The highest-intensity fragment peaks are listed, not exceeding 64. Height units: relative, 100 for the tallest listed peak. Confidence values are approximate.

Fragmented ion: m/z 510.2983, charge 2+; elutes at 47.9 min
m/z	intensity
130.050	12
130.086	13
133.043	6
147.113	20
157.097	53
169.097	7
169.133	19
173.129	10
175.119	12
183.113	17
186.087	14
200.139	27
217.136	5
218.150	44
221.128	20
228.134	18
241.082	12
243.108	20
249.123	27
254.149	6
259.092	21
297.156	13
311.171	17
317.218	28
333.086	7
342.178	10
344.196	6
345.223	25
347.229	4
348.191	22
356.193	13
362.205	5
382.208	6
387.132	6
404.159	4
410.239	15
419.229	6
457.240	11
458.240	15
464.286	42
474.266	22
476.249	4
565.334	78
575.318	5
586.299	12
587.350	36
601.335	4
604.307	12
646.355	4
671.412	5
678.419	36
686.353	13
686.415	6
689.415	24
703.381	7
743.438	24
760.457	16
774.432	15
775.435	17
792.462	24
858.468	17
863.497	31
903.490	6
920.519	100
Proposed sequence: VGANITFVAK (99%)
Modifications: none
Intensity explained: 61%
Cleavages seen: 9 of 9
Protein's organism: Mus musculus
Residues the ladder does not order: none
Marked peaks: y1-NH3+ = 130.086, y1+ = 147.113, b2+ = 157.097, int. AN = 186.087, a3+ = 200.139, y2+ = 218.150, int. TF-CO = 221.128, b3+ = 228.134, int. GAN = 243.108, int. TF = 249.123, y3+ = 317.218, b4+ = 342.178, int. ITF-H2O = 344.196, int. TFV = 348.191, int. GANI = 356.193, int. ITF = 362.205, int. TFVA = 419.229, y4+ = 464.286, int. NITF = 476.249, y5+ = 565.334, y6+ = 678.419, b7-NH3+ = 686.353, b7+ = 703.381, y7-NH3+ = 775.435, y7+ = 792.462, y8+ = 863.497, y9-NH3+ = 903.490, y9+ = 920.519

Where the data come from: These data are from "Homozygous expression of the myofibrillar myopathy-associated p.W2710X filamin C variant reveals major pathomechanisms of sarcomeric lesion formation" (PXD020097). The sample analysed here came from Mus musculus. Conditions of this sample: material: soleus muscle fiber sarcoplasm, laser-microdissected; extract: tryptic digest. Digestion of the proteins employed trypsin. What were the spectra measured on? Q Exactive.